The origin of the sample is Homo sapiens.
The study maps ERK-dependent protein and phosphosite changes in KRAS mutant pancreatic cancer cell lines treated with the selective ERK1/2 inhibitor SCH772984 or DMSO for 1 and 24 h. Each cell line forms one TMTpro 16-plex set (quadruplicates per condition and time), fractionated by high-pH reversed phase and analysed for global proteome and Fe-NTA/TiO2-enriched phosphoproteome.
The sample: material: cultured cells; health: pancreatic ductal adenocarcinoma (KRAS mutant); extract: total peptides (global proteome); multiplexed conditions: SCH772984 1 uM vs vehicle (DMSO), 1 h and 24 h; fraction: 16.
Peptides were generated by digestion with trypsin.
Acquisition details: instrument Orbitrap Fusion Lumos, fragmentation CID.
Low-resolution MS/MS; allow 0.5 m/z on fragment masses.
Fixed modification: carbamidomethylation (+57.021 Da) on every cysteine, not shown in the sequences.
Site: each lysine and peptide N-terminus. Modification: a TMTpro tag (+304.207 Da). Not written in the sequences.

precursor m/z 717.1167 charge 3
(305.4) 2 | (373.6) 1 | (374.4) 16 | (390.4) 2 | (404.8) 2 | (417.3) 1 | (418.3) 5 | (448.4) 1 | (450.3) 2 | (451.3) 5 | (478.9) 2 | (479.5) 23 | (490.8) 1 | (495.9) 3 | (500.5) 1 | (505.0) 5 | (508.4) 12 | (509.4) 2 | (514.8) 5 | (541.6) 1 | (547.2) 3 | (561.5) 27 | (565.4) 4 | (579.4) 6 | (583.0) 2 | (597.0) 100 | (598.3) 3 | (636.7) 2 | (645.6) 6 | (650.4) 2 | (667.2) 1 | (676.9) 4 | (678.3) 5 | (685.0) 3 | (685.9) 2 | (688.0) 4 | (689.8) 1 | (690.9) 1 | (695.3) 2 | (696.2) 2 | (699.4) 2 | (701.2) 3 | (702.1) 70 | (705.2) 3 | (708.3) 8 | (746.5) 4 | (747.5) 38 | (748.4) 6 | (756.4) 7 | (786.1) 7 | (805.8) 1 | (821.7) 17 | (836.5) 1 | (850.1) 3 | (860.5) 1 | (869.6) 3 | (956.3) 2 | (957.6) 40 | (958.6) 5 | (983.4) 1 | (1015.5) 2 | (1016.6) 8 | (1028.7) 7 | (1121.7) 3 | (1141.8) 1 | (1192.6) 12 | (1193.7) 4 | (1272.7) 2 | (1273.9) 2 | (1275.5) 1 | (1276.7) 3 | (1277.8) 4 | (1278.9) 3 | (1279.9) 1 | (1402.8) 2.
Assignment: VHGPLSLLAPLPAAGK
Chance of being right: 0.99
Mods: only the fixed ones
Calculated monoisotopic mass: 2148.3280 Da
Mass error: +0.1 ppm
Intensity explained: 77%
Backbone bonds with an ion: 10 of 15
Measured neutral mass: 2148.328 Da
Labelled peaks:
b9^2 597.0
b11^2 702.1
y7 957.6
y5 747.5
b8^2 561.5
y7^2 479.5
b14^2 821.7
y5^2 374.4
b9 1192.6
y2 508.4
b13^2 786.1
y8 1028.7
b10^2 645.6
y3 579.4
y5 M+1 748.4
y7 M+1 958.6
y1 451.3
b7^2 505.0
y8^2 514.8
b9 M+1 1193.7
b8 1121.7
b15^2 850.1
b3 598.3
b11 1402.8
y4 650.4
y2 M+1 509.4
y9 1141.8